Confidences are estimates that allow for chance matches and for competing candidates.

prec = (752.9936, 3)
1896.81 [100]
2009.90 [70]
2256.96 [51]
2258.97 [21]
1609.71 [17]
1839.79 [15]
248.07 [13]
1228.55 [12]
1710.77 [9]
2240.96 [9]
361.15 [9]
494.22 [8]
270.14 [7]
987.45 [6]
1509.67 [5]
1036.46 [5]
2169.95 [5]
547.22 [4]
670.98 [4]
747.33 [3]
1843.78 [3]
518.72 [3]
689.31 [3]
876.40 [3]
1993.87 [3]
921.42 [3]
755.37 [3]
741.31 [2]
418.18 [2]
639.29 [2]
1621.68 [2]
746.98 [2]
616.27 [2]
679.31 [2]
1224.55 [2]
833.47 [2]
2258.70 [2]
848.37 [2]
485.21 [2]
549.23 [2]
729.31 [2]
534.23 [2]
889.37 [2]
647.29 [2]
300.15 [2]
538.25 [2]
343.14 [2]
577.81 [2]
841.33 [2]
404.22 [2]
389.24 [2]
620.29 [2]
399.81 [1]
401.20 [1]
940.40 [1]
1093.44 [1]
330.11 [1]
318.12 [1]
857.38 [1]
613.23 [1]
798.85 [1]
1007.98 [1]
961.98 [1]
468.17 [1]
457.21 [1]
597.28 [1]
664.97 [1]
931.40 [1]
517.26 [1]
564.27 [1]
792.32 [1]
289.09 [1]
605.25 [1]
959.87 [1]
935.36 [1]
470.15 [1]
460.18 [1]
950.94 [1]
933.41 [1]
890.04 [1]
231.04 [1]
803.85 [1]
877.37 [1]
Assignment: SC[Carbamidomethyl]LGETTESKQC[Carbamidomethyl]EDQDLEK
How sure: secure, 99%
Elemental formula: C88H145N25O40S2
Precursor mass error: +3.0 ppm
Matched intensity: 65%
Cleavages seen: 10 of 18
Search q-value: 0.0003
Protein match: Complement component C7 (C7, D3YXF5)
Position in protein: 534-552
Protein's organism: Mus musculus
Matched peaks: 389.24 -> y3+; 876.40 -> y7+; 518.72 -> y8++; 1609.71 -> y13+; 1710.77 -> y14+; 1839.79 -> y15+; 1896.81 -> y16+; 2009.90 -> y17+; 2169.95 -> y18+; 248.07 -> b2+; 361.15 -> b3+; 418.18 -> b4+; 547.22 -> b5+; 877.37 -> b15++; 940.40 -> y16-NH3++; 343.14 -> b3-H2O+; 538.25 -> b10-H2O++; 746.98 -> precursor-H2O+++; 2256.96 -> precursor+; 401.20 -> int LGET; 460.18 -> int C[Carbamidomethyl]LGE

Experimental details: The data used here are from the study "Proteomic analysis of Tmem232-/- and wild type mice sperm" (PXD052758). Taxonomy: Mus musculus. Conditions of this sample: material: sperm from caudal epididymis; time: 8 weeks old; multiplexed genotypes: Tmem232 knockout and wild type. Proteins were cut into peptides with trypsin. The spectra were recorded on timsTOF Pro. Charge deconvolution was applied to those fragments whose charge was readable.